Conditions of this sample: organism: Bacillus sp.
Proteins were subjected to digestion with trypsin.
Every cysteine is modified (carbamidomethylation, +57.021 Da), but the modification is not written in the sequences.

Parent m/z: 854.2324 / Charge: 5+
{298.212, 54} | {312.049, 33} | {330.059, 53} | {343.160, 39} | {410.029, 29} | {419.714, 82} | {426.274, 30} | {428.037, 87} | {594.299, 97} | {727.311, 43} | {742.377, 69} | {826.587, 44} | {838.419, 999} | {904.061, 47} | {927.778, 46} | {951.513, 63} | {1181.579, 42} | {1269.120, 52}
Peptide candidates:
* ALLQLAM[Oxidation]EHEIHHKGNLFVYVREM[Oxidation]GHTELPFYQQR (possible, 60%)
Precursor neutral mass: 4266.126 Da
Labelled peaks: 594.299 y4; 838.419 y6; 419.714 y6^2; 951.513 y7; 298.212 b3; 426.274 b4